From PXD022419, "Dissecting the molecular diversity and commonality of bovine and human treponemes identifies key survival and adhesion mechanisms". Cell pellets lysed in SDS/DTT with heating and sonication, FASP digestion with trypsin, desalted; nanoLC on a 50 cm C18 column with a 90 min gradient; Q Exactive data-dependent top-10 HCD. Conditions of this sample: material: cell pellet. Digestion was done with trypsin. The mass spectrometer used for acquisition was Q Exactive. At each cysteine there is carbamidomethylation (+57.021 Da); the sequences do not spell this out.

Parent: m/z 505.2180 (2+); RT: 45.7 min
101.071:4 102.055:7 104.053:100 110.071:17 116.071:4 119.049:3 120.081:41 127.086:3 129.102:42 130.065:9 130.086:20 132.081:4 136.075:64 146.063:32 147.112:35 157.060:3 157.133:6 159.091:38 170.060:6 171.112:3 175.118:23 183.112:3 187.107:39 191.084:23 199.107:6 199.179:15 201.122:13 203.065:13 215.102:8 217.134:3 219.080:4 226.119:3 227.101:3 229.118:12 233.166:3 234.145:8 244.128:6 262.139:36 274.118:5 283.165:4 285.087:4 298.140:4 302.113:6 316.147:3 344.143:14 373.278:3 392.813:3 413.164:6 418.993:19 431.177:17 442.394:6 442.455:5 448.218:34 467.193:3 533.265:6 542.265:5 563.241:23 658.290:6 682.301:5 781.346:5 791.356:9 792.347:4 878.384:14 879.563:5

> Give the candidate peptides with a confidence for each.
MSDLDWDK (99%)

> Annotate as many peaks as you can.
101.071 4 ?
102.055 7 ?
104.053 100 Imm-M
110.071 17 ?
116.071 4 ?
119.049 3 ?
120.081 41 ?
127.086 3 ?
129.102 42 y1-18
130.065 9 ?
130.086 20 y1-17
132.081 4 ?
136.075 64 ?
146.063 32 ?
147.112 35 y1
157.060 3 ?
157.133 6 ?
159.091 38 Imm-W
170.060 6 ?
171.112 3 ?
175.118 23 ?
183.112 3 ?
187.107 39 ?
191.084 23 a2
199.107 6 ?
199.179 15 ?
201.122 13 int(DL-28)
203.065 13 int(SD)
215.102 8 ?
217.134 3 ?
219.080 4 b2
226.119 3 ?
227.101 3 ?
229.118 12 int(DL)
233.166 3 ?
234.145 8 ?
244.128 6 y2-18
262.139 36 y2
274.118 5 int(DW-28)
283.165 4 ?
285.087 4 ?
298.140 4 ?
302.113 6 int(DW)
316.147 3 ?
344.143 14 int(DLD)
373.278 3 ?
392.813 3 ?
413.164 6 ?
418.993 19 ?
431.177 17 int(SDLD)
442.394 6 ?
442.455 5 ?
448.218 34 y3
467.193 3 ?
533.265 6 ?
542.265 5 ?
563.241 23 y4
658.290 6 ?
682.301 5 ?
781.346 5 ?
791.356 9 y6
792.347 4 ?
878.384 14 y7
879.563 5 ?